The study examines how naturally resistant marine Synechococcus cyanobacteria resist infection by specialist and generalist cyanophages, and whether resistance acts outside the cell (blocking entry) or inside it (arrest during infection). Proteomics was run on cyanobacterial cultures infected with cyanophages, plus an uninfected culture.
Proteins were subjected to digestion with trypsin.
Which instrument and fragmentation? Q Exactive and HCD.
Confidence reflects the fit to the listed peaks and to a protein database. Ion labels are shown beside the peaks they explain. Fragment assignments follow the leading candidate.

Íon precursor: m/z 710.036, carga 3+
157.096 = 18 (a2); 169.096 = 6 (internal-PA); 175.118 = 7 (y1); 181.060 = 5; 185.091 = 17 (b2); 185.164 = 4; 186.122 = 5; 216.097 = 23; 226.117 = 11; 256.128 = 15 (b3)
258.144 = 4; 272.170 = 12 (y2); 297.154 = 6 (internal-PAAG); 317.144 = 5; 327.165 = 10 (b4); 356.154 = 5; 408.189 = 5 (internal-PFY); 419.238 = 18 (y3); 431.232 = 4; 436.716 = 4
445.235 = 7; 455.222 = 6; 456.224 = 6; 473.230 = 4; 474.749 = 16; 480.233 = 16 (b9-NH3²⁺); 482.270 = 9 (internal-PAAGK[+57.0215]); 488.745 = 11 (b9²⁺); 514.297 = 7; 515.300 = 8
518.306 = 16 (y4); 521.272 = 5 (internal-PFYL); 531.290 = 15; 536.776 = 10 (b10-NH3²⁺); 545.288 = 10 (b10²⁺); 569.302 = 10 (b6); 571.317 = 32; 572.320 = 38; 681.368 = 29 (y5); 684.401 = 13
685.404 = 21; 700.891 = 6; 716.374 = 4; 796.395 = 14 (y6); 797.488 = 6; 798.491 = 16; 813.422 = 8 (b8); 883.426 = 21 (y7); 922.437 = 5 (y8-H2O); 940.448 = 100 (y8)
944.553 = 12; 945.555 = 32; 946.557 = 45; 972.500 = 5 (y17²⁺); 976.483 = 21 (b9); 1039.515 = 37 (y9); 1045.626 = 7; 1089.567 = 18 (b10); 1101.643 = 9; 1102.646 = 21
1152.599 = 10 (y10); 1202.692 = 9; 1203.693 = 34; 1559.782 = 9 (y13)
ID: SPAAGK[+57.0215]PFYLVGSDYVFPR
P(correct): 75%
Could also be: another sequence or form - 25%
Observed mass: 2127.086 Da